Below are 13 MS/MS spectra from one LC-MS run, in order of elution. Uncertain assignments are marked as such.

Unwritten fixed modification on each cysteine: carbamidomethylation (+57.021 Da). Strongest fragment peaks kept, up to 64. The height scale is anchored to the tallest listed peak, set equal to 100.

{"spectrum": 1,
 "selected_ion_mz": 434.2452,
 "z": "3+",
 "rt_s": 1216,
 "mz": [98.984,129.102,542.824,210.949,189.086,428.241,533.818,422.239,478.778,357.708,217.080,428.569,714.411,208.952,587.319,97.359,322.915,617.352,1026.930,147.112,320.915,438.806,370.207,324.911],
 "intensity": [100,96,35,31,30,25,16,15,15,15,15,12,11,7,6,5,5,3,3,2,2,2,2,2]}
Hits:
- SEKGGKPSGKPTK [fairly confident, 90%]
Chemical formula: C55H97N17O19
Backbone bonds with an ion: 5 of 12
Interpreted peaks:
129.102: y1-H2O
542.824: y11(2+)
189.086: a2
428.241: p-H2O(3+)
533.818: y11-H2O(2+)
478.778: y10(2+)
357.708: y7(2+)
217.080: b2
428.569: p-NH3(3+)
714.411: y7
587.319: b6
617.352: y6
147.112: y1
370.207: int GKPS

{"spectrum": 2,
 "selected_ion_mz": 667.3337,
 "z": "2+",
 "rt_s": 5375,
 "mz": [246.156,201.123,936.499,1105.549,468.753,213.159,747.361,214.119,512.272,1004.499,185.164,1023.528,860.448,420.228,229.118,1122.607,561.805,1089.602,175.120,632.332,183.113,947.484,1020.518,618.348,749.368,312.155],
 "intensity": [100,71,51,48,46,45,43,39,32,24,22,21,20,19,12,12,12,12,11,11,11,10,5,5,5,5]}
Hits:
- EVTGSLDDTQLR [confident, 99%]
Chemical formula: C54H92N16O23
Backbone bonds with an ion: 7 of 11
Interpreted peaks:
201.123: a2
1105.549: y10
747.361: y6
1004.499: y9
860.448: y7
229.118: b2
175.120: y1
632.332: y5
947.484: y8
312.155: b3-H2O

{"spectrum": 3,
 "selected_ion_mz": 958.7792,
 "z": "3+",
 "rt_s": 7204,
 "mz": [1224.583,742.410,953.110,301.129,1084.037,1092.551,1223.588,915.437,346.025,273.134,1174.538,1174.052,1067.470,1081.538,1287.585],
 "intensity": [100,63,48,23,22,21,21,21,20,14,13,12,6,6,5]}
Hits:
- NWNLDCKNPHTGEQVSHDPDELLR [tentative, 60%]
Interpreted peaks:
742.410: y6
953.110: p-NH3(3+)
301.129: b2
915.437: y16(2+)
273.134: a2
1174.052: y20(2+)
1081.538: y9
1287.585: y22(2+)

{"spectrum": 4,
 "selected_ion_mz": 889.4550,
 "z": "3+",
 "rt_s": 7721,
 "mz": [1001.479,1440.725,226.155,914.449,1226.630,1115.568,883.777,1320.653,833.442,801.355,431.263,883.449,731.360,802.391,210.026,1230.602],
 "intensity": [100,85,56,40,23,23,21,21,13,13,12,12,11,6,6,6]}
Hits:
- RGECQVALSPKPLDIAEAGQDGNLK [fairly confident, 90%]
Chemical formula: C112H188N34O39S
Backbone bonds with an ion: 9 of 24
Interpreted peaks:
1001.479: b9
1440.725: y14
226.155: int PK
914.449: b8
1226.630: b11
1115.568: y11
883.777: p-NH3(3+)
833.442: y16(2+)
801.355: b7
431.263: y4
883.449: p-H2O(3+)
731.360: y7
802.391: y8
1230.602: y12

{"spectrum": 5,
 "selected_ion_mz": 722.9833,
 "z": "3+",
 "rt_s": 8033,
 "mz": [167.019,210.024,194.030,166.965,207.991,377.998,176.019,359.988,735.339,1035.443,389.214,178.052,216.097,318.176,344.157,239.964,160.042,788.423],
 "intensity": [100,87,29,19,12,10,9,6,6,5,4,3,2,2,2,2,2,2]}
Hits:
- TNQPVMDQAFDNASCVAGNK [fairly confident, 90%]
Chemical formula: C88H139N27O33S2
Backbone bonds with an ion: 6 of 19
Interpreted peaks:
735.339: y7
1035.443: y10
389.214: y4
216.097: b2
318.176: y3
344.157: b3

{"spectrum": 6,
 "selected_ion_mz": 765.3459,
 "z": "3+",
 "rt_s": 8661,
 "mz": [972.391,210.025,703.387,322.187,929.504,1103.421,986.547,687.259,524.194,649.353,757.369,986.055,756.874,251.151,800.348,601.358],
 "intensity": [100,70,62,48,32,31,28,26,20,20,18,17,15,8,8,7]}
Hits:
- QKVYLDQASSAMGDLYCGCK [fairly confident, 90%]
Chemical formula: C96H152N26O33S3
Backbone bonds with an ion: 5 of 19
Interpreted peaks:
972.391: y8
1103.421: y9
687.259: y5
524.194: y4
800.348: y6

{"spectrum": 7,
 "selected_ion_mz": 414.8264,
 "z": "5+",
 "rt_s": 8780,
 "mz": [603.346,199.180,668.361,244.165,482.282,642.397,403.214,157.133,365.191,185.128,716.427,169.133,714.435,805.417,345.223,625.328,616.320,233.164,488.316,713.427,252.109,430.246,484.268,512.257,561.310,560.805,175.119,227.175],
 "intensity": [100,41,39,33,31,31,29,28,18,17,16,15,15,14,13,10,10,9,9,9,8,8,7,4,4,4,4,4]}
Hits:
- FINHLPVETTIHWHGIR [confident, 99%]
Chemical formula: C97H144N28O23
Backbone bonds with an ion: 8 of 16
Interpreted peaks:
668.361: y5
482.282: y4
403.214: y6(2+)
365.191: int INH
805.417: y6
345.223: y3
625.328: y10(2+)
616.320: y10-H2O(2+)
233.164: a2
484.268: a4
512.257: b4
561.310: y9(2+)+i
560.805: y9(2+)
175.119: y1

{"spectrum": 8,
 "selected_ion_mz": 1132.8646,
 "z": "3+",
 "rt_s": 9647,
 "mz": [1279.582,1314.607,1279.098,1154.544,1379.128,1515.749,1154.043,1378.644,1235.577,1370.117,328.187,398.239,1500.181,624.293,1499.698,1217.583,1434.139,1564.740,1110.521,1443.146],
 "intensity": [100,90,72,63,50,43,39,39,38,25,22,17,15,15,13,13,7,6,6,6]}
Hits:
- LDVANQQASYSNGFEAADGQLSANEKQWQAR [fairly confident, 90%]
Chemical formula: C144H218N44O52
Backbone bonds with an ion: 10 of 30
Interpreted peaks:
1314.607: y24(2+)
1279.098: y23(2+)
1154.544: y21(2+)+i
1515.749: y13
1154.043: y21(2+)
1378.644: y25(2+)
1235.577: y22(2+)
1370.117: y25-NH3(2+)
328.187: b3
624.293: b6-NH3
1499.698: y27(2+)
1217.583: y10
1434.139: y26-NH3(2+)
1110.521: y20(2+)

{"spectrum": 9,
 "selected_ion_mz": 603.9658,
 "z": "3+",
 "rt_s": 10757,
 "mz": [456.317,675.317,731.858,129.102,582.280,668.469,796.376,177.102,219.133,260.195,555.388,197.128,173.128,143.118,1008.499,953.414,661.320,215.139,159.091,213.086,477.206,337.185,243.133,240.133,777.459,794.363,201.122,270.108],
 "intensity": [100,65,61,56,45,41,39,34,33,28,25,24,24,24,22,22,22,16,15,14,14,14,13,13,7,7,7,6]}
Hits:
- GMEKPSDHAPIWLELS [fairly confident, 90%]
Chemical formula: C81H124N20O25S
Backbone bonds with an ion: 5 of 15
Interpreted peaks:
675.317: b12(2+)
731.858: b13(2+)
582.280: b11(2+)
796.376: b14(2+)
219.133: y2
953.414: b9
159.091: imm. W
477.206: b9(2+)
201.122: y2-H2O

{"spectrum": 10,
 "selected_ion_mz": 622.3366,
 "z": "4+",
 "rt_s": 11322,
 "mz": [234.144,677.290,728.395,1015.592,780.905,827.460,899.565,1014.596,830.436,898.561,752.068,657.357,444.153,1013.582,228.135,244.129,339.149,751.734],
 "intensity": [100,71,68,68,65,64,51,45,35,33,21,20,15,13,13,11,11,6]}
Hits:
- GIDKATAAVVAELKNLSKPCADSK [fairly confident, 90%]
Chemical formula: C106H184N30O36S
Backbone bonds with an ion: 6 of 23
Interpreted peaks:
234.144: y2
677.290: y6
728.395: b8
780.905: y14(2+)
827.460: b9
830.436: y15(2+)
657.357: b7
444.153: int PCAD
228.135: int NL
244.129: int DK
339.149: y6(2+)
751.734: b22(3+)

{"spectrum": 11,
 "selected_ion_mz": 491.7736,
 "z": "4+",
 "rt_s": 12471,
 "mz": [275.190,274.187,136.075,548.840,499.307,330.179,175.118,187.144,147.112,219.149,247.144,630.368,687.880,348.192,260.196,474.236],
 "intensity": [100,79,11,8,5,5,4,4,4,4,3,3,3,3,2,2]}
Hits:
- FVTLEDYVELREPLLK [fairly confident, 95%]
Chemical formula: C92H146N20O27
Backbone bonds with an ion: 9 of 15
Interpreted peaks:
136.075: imm. Y
548.840: y9(2+)
499.307: y8(2+)
330.179: b3-H2O
187.144: y3(2+)
147.112: y1
219.149: a2
247.144: b2
630.368: y10(2+)
687.880: y11(2+)
348.192: b3
260.196: y2

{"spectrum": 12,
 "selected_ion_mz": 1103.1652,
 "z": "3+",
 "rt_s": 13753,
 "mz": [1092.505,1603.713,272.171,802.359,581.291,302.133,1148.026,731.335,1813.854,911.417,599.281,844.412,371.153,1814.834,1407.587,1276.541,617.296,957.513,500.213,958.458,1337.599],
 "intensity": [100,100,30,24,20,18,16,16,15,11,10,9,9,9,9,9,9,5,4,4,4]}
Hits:
- SVDFSVMTEQPGDTPIPVMSFMGNAEMHPR [fairly confident, 90%]
Chemical formula: C142H219N37O46S4
Backbone bonds with an ion: 8 of 29
Interpreted peaks:
1092.505: y20(2+)
1603.713: y14
272.171: y2
802.359: y14(2+)
581.291: int PGDTPI
302.133: b3
1148.026: y21-NH3(2+)
1813.854: y16
911.417: y8
371.153: int PGDT
1407.587: y12
1276.541: y11
617.296: b6-H2O

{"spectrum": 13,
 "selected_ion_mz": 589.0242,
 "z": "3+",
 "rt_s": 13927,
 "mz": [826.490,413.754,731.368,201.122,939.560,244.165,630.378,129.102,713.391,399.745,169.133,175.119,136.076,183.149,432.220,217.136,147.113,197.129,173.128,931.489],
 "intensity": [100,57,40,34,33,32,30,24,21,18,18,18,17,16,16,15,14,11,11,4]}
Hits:
- ISNIRELLPVLEAVAK [fairly confident, 90%]
Chemical formula: C80H141N21O23
Backbone bonds with an ion: 5 of 15
Interpreted peaks:
413.754: y8(2+)
201.122: b2
939.560: b8
630.378: y6
129.102: y1-H2O
713.391: b6
169.133: int PV-CO
147.113: y1
197.129: int PV
173.128: a2

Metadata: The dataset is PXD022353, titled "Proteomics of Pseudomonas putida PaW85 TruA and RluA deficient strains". The sample is from Pseudomonas putida KT2440. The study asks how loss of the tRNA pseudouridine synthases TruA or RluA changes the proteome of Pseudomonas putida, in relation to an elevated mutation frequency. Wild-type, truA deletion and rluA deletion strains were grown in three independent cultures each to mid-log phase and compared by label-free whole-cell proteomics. Sample conditions: strain: PaW85 (KT2440 isogenic); material: whole cells; genotype: truA deletion; medium: M9 glucose + casamino acids; time: mid-log phase. Cleaved with trypsin. Source instrument: LTQ Orbitrap XL.